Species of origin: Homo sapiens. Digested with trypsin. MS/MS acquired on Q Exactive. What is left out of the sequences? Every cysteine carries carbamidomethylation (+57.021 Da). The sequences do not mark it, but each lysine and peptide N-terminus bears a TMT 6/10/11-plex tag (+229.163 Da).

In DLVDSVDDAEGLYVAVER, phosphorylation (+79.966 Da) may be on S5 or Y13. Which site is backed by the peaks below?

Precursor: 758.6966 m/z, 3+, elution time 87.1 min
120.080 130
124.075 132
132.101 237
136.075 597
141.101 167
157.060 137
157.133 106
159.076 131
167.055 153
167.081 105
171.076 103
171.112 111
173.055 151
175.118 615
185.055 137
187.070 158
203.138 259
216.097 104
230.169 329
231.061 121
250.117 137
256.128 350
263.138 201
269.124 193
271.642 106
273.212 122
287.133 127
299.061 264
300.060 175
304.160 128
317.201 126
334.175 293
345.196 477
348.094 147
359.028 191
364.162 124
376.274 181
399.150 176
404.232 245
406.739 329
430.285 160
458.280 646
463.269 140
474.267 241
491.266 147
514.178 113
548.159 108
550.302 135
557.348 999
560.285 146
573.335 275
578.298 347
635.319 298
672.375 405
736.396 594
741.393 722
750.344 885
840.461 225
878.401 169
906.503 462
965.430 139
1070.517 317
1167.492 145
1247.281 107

The residue carrying it is S5: DLVDS[Phospho]VDDAEGLYVAVER. The assignment to S5 agrees with y6 at 736.396 and y8 at 906.503, while the assignment to Y13 does not.

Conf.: 99%
Interpreted peaks: 175.12 y1; 304.16 y2; 474.27 y4; 573.34 y5; 736.40 y6; 906.50 y8; 345.20 b1; 458.28 b2; 557.35 b3; 672.38 b4; 287.13 y2-17; 741.39 b5-98; 840.46 b6-98; 1070.52 b8-98; 317.20 a1; 430.29 a2; 159.08 internal-DA-28; 171.11 internal-GL; 187.07 internal-DA; 231.06 internal-DD; 263.14 internal-YV; 334.18 internal-GLY; 136.08 imm. Y; 230.17 tag ion